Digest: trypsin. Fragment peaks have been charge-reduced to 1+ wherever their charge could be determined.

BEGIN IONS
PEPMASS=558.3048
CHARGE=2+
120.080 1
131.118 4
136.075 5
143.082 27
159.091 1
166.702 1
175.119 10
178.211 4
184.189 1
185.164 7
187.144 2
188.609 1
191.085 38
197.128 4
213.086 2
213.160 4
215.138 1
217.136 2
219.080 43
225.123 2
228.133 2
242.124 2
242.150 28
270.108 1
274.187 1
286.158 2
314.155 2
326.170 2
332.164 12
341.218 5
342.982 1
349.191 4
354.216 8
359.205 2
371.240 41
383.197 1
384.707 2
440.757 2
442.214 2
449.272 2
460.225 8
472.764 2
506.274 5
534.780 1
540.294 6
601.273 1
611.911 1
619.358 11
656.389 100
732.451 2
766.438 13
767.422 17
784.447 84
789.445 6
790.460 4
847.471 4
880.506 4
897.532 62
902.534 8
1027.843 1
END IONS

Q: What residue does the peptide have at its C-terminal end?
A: That is arginine (R).

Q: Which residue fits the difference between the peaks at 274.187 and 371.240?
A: It works out to 97.053, which fits proline (P) (residue mass 97.053).

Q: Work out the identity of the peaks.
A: 159.09 = imm(W), 175.12 = y1, 191.09 = a2, 197.13 = int PV, 219.08 = b2, 228.13 = int QV, 242.15 = int LQ, 274.19 = y2, 286.16 = int VW, 314.16 = b3-H2O, 332.16 = b3, 341.22 = int LQV, 354.22 = y3-NH3, 371.24 = y3, 440.76 = y7-NH3++, 442.21 = b4-H2O, 449.27 = y7++, 460.23 = b4, 506.27 = y8-NH3++, 540.29 = y4-NH3, 656.39 = y5, 767.42 = y6-NH3, 784.45 = y6, 880.51 = y7-NH3, 897.53 = y7

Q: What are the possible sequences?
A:
#1 SMLQVWPVR (confidence 0.99)

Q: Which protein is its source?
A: H(+)-transporting two-sector ATPase (LOC113496116, A0A7E5VRS4, Trichoplusia ni), residues 204 to 212.

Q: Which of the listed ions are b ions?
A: b2, b3 and b4.